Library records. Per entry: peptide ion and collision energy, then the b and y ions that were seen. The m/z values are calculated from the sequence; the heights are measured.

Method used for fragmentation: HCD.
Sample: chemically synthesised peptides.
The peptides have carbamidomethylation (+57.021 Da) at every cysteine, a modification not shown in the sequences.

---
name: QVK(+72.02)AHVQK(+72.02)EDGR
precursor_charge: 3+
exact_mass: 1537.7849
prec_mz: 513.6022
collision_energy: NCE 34
m_z: [175.119, 228.134, 232.140, 347.167, 476.210, 520.760, 556.278, 636.346, 656.336, 676.326, 804.385, 903.453]
intensity: [100, 12, 66, 22, 26, 32, 19, 8, 43, 38, 36, 44]
ion: ["y1", "b2", "y2", "y3", "y4", "y8^2", "y9^2", "b5", "y10^2", "y5", "y6", "y7"]

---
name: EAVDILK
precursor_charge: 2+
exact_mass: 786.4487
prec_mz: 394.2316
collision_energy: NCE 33
m_z: [147.113, 201.087, 260.197, 294.192, 373.281, 415.182, 488.308, 587.376, 658.413]
intensity: [90, 6, 100, 2, 30, 3, 97, 36, 6]
ion: ["y1", "b2", "y2", "y5^2", "y3", "b4", "y4", "y5", "y6"]

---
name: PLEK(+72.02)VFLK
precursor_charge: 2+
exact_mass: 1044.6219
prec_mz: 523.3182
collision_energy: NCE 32
m_z: [147.113, 211.144, 260.197, 320.189, 340.187, 353.729, 407.265, 450.265, 474.792, 506.334, 639.371, 706.450, 786.440, 835.492, 899.524, 948.576]
intensity: [100, 11, 6, 1, 3, 1, 5, 2, 1, 1, 11, 5, 3, 14, 1, 13]
ion: ["y1", "b2", "y2", "b5^2", "b3", "y5^2", "y3", "b7^2", "y7^2", "y4", "b5", "y5", "b6", "y6", "b7", "y7"]

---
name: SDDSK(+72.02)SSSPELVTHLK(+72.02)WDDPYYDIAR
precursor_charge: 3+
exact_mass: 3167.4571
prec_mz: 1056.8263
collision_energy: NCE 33
m_z: [175.119, 203.066, 246.156, 318.093, 359.240, 405.125, 474.267, 605.241, 800.394, 882.423, 897.446, 1012.473, 1127.500, 1152.071, 1195.587, 1239.103, 1282.619, 1313.580, 1513.696, 1626.780, 1763.839, 1864.886]
intensity: [15, 16, 5, 16, 20, 5, 7, 3, 3, 5, 100, 16, 10, 5, 3, 4, 4, 16, 16, 8, 5, 6]
ion: ["y1", "b2", "y2", "b3", "y3", "b4", "y4", "b5", "y6", "y13^2", "y7", "y8", "y9", "y18^2", "y19^2", "y20^2", "y21^2", "y10", "y11", "y12", "y13", "y14"]

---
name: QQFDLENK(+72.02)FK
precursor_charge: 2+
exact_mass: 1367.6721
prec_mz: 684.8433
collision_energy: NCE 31
m_z: [147.113, 257.124, 294.181, 404.193, 483.251, 494.297, 608.340, 620.814, 737.383, 761.346, 850.467, 965.494, 1112.562, 1240.621]
intensity: [100, 30, 32, 1, 6, 18, 40, 1, 46, 4, 31, 28, 35, 2]
ion: ["y1", "b2", "y2", "b3", "y7^2", "y3", "y4", "y9^2", "y5", "b6", "y6", "y7", "y8", "y9"]

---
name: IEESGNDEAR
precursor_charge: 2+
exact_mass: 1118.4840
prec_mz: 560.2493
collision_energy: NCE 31
m_z: [175.119, 243.134, 246.156, 302.638, 372.177, 374.665, 375.199, 439.186, 459.209, 490.226, 516.230, 604.269, 661.290, 748.322, 874.342, 877.365, 945.380, 1006.407]
intensity: [39, 78, 26, 1, 7, 4, 10, 2, 1, 13, 2, 12, 26, 51, 1, 100, 1, 39]
ion: ["y1", "b2", "y2", "y5^2", "b3", "y7^2", "y3", "y8^2", "b4", "y4", "b5", "y5", "y6", "y7", "b8", "y8", "b9", "y9"]

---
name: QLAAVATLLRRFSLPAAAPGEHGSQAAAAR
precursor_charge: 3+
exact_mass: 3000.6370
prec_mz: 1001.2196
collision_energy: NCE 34
m_z: [175.119, 242.150, 313.187, 384.224, 554.330, 655.377, 768.461, 881.545, 1461.719, 1661.835]
intensity: [93, 9, 5, 8, 6, 6, 47, 7, 100, 16]
ion: ["y1", "b2", "b3", "b4", "b6", "b7", "b8", "b9", "y16", "y18"]

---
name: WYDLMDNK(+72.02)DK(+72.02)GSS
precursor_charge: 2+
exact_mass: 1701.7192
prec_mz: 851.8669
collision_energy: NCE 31
m_z: [106.050, 193.082, 350.150, 440.206, 450.219, 465.177, 563.240, 565.246, 578.261, 619.782, 709.301, 765.362, 824.328, 879.405, 938.371, 1138.487, 1253.514, 1453.630]
intensity: [28, 74, 25, 7, 21, 100, 27, 16, 21, 3, 3, 14, 15, 10, 13, 18, 14, 6]
ion: ["y1", "y2", "b2", "y7^2", "y4", "b3", "y9^2", "y5", "b4", "y10^2", "b5", "y6", "b6", "y7", "b7", "b8", "b9", "b10"]

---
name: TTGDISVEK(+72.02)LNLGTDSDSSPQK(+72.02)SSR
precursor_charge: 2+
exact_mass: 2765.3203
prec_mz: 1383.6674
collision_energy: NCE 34
m_z: [175.119, 349.183, 375.151, 549.299, 774.410, 948.474, 1150.533, 1265.560, 1296.612, 1366.608, 1423.630, 1536.714, 1650.757]
intensity: [55, 33, 45, 24, 68, 85, 55, 26, 22, 39, 100, 29, 48]
ion: ["y1", "y3", "b4", "y4", "y6", "y8", "y10", "y11", "b24^2", "y12", "y13", "y14", "y15"]

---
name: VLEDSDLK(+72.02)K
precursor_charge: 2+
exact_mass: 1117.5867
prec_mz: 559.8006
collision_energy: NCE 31
m_z: [147.113, 213.160, 342.202, 347.229, 460.313, 510.266, 575.340, 659.288, 662.372, 777.399, 906.441, 1019.526]
intensity: [88, 59, 9, 100, 21, 8, 15, 3, 15, 39, 37, 12]
ion: ["y1", "b2", "b3", "y2", "y3", "y8^2", "y4", "b6", "y5", "y6", "y7", "y8"]

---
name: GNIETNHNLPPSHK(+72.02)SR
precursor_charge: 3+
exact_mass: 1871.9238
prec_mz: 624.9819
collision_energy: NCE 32
m_z: [172.072, 175.119, 262.151, 285.156, 343.683, 392.209, 414.198, 440.735, 462.267, 497.277, 515.246, 554.299, 594.294, 599.326, 622.828, 679.850, 686.358, 730.374, 766.348, 783.411, 794.895, 806.397, 851.437, 880.391, 880.464, 993.475, 993.548, 1107.591]
intensity: [68, 73, 20, 10, 3, 3, 3, 84, 10, 11, 4, 1, 4, 25, 18, 4, 43, 10, 7, 85, 52, 8, 26, 23, 100, 34, 9, 8]
ion: ["b2", "y1", "y2", "b3", "y5^2", "y6^2", "b4", "y7^2", "y3", "y8^2", "b5", "y9^2", "b11^2", "y4", "y10^2", "y11^2", "y5", "y12^2", "b7", "y6", "y13^2", "b14^2", "y14^2", "b8", "y7", "b9", "y8", "y9"]

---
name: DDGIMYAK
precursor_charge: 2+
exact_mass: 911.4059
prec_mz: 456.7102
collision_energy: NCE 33
m_z: [147.113, 218.150, 231.061, 288.083, 381.213, 512.254, 625.338, 682.359]
intensity: [100, 67, 54, 37, 60, 94, 11, 50]
ion: ["y1", "y2", "b2", "b3", "y3", "y4", "y5", "y6"]